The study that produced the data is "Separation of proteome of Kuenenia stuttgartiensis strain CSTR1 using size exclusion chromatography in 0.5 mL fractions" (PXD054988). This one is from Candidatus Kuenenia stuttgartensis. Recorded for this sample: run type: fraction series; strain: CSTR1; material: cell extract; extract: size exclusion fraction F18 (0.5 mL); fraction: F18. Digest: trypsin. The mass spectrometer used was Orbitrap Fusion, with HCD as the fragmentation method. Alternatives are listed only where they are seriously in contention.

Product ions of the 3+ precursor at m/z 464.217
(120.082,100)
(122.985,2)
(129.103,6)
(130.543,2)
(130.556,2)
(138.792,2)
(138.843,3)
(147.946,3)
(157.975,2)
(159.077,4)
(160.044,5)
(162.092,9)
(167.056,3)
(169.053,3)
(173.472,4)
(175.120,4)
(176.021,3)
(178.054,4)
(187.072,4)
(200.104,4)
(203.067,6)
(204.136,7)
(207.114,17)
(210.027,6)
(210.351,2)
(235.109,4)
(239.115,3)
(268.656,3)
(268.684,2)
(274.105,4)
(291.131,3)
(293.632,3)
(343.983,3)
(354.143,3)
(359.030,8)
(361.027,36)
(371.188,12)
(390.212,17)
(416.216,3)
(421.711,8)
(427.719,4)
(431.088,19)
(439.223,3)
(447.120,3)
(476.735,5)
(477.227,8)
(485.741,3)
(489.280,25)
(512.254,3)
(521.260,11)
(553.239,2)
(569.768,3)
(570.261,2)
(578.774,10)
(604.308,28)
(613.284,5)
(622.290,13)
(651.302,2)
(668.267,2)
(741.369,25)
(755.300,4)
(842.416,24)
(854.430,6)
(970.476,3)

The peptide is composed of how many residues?
It contains 13 residues.

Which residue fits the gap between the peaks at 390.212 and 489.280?
The step is 99.068; valine (V) has residue mass 99.068 and matches it.

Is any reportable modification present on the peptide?
No.

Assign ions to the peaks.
{"120.082": "imm. F", "159.077": "internal-GT", "175.120": "y1", "187.072": "internal-DA", "200.104": "internal-AQ", "203.067": "internal-SD", "207.114": "a2", "235.109": "b2", "239.115": "internal-TH", "274.105": "internal-SDA", "354.143": "internal-THD", "371.188": "y7^2+", "390.212": "y4", "421.711": "y8^2+", "476.735": "y9-H2O^2+", "477.227": "y9-NH3^2+", "485.741": "y9^2+", "489.280": "y5", "512.254": "y10-H2O^2+", "521.260": "y10^2+", "569.768": "y11-H2O^2+", "570.261": "y11-NH3^2+", "578.774": "y11^2+", "604.308": "y6", "613.284": "y12-H2O^2+", "622.290": "y12^2+", "741.369": "y7", "842.416": "y8", "970.476": "y9"}

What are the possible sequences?
1. FSDAQTHDVGTGR (very high, 99%)

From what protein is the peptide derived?
Hydrazine synthase subunit gamma (kuste2860, Q1Q0T3, Kuenenia stuttgartiensis), residues 240 to 252; it is shared, with other genes numbering 1.

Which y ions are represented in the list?
y1, y4, y5, y6, y7, y8, y9, y10, y11 and y12.

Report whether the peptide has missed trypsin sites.
No, none.